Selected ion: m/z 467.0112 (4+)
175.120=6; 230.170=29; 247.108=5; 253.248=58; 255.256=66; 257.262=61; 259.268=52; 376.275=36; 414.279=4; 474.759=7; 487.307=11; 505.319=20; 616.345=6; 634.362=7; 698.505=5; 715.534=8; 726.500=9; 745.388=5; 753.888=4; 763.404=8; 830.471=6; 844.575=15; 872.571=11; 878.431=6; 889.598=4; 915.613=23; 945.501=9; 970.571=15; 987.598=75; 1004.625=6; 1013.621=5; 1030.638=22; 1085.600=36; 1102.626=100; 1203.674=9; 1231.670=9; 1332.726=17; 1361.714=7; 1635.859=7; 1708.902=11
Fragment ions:
230.170  cleaved tag
376.275  y1
487.307  y2-18
505.319  y2
634.362  y3
715.534  a2
726.500  b2-17
745.388  b8^2+
763.404  y4
844.575  a3
872.571  b3
878.431  y5
970.571  b4-17
987.598  b4
1085.600  b5-17
1102.626  b5
1203.674  a6
1231.670  b6
Candidate peptides:
1. (tmt)-RK(tmt)EDDEEEK(tmt) (0.99)
PTMs: a TMT 6/10/11-plex tag on the N-terminus, a TMT 6/10/11-plex tag on K2 and a TMT 6/10/11-plex tag on K9 | Elemental formula: C70[13C]12H136N17[15N]3O28 | Calculated mass: 1864.0147 Da | Mass error: +0.6 ppm | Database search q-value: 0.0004 | Protein match: Cupin type-1 domain-containing protein (KIW84_056028, A0A9D4X1R0) | Taxon: Pisum sativum | Measured neutral mass: 1864.016 Da

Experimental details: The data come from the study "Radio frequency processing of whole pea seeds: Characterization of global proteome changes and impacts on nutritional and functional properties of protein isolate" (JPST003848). Source species: Lathyrus oleraceus subsp. oleraceus. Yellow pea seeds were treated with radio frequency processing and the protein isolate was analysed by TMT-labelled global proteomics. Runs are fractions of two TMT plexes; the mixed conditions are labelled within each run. Conditions of this sample: material: seed protein isolate. Proteins were cut into peptides with trypsin. Tandem mass spectra were obtained on Q Exactive.